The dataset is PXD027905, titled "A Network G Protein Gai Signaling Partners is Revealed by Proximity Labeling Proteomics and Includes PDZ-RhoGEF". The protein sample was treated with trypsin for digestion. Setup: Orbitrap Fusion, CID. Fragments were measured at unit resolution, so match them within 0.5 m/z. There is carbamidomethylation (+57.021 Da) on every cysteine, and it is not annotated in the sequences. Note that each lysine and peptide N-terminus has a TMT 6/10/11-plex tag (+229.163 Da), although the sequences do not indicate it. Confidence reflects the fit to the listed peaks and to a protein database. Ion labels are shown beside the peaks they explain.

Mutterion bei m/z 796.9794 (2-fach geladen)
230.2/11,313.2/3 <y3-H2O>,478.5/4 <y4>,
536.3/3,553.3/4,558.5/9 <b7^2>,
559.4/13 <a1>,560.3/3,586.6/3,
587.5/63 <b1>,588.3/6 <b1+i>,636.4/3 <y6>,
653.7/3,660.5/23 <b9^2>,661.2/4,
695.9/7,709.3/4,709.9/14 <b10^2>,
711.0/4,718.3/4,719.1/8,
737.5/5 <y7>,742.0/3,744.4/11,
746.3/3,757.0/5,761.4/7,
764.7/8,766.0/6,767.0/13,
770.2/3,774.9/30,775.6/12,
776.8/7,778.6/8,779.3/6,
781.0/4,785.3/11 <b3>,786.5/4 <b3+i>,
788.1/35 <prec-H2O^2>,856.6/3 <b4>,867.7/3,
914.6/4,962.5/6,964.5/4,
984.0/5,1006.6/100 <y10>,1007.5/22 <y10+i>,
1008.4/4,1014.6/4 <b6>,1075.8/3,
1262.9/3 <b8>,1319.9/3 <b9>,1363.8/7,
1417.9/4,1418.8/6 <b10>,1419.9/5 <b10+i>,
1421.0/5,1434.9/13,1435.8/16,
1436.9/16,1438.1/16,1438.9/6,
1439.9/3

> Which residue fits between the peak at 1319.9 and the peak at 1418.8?
The gap comes to 98.9. The residue that fits is valine (V), residue mass 99.1.

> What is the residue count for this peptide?
Peptide length = 11 residues.

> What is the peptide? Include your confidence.
KPTATGTFGVR
Probability correct: 99%